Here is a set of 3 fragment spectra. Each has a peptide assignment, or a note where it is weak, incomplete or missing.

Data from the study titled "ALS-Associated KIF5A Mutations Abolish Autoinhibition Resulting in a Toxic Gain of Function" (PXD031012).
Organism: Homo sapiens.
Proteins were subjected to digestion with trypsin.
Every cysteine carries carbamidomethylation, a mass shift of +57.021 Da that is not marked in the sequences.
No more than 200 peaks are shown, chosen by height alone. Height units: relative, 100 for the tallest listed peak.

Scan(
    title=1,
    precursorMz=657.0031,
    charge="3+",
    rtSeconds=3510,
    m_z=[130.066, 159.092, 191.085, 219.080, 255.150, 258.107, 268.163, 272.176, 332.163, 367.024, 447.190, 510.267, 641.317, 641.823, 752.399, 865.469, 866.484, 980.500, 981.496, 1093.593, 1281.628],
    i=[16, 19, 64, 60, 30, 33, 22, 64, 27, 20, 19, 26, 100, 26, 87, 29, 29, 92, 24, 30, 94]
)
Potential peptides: no confident match
Neutral mass: 1967.987 Da

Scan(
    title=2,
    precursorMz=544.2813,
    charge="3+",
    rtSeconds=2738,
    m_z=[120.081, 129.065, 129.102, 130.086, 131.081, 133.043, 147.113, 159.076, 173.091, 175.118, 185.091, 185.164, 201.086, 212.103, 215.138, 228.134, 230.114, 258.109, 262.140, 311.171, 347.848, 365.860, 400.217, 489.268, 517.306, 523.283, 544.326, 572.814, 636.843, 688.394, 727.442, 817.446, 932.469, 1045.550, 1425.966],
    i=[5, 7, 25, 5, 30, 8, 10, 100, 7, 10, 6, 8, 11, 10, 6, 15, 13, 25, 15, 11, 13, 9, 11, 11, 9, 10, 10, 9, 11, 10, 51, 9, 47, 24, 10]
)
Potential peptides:
- TGAEGAVLDEAKNIN(+0.98)K 95%
PTMs: deamidation on N15
Neutral mass: 1629.822 Da
Residues whose order the peaks leave open: T1-G2, G5-A6, A11-K12, N13-I14
Ions assigned: 147.113 y1 +K, 262.140 y2 +N(+0.98), 489.268 y4 +NI, 688.394 y6 +AK, 817.446 y7 +E, 932.469 y8 +D, 1045.550 y9 +L, 523.283 y9^2, 572.814 y10^2 +V, 636.843 y12^2 +GA, 159.076 b2 +TG, 230.114 b3 +A, 129.102 y1-H2O, 130.086 y1-NH3, 400.217 y7-H2O^2, 212.103 b3-H2O, 131.081 a2, 129.065 internal GA, 173.091 internal AE-CO, 201.086 internal AE, 228.134 internal NI, 258.109 internal GAE

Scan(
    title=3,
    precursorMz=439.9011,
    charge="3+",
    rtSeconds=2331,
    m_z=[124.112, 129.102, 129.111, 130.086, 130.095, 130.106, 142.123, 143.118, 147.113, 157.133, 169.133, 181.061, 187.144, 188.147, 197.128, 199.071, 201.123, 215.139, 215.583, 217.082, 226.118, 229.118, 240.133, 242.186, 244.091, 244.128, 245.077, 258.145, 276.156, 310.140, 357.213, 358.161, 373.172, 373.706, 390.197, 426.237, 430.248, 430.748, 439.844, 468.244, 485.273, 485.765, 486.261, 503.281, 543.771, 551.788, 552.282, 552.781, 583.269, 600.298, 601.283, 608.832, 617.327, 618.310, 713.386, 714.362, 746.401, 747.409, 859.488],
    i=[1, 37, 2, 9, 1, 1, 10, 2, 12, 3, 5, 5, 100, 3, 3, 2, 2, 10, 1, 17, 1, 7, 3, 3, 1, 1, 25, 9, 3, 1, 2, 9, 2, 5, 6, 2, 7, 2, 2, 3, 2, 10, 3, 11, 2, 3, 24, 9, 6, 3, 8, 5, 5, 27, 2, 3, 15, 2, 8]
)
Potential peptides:
- TIDELKDLNQ(+0.98)K 95%
PTMs: deamidation on Q10
From protein: Kinesin heavy chain isoform 5A (KIF5A, Q12840)
Protein's organism: Homo sapiens
Neutral mass: 1316.681 Da
Residues whose order the peaks leave open: D3-E4
Ions assigned: 147.113 y1 +K, 276.156 y2 +Q(+0.98), 390.197 y3 +N, 503.281 y4 +L, 618.310 y5 +D, 746.401 y6 +K, 373.706 y6^2, 859.488 y7 +L, 430.248 y7^2, 552.282 y9^2 +DE, 608.832 y10^2 +I, 215.139 b2 +TI, 129.102 y1-H2O, 130.086 y1-NH3, 258.145 y2-H2O, 373.172 y3-NH3, 485.273 y4-H2O, 600.298 y5-H2O, 601.283 y5-NH3, 485.765 y8-H2O^2, 543.771 y9-NH3^2, 197.128 b2-H2O, 187.144 a2, 201.123 internal ID-CO, 217.082 internal DE-CO, 229.118 internal ID, 242.186 internal LK, 244.091 internal NQ(+0.98), 244.128 internal KD, 245.077 internal DE, 357.213 internal LKD, 358.161 internal IDE, 188.147 a2+i, 430.748 y7^2+i, 552.781 y9^2+i, 747.409 y6+i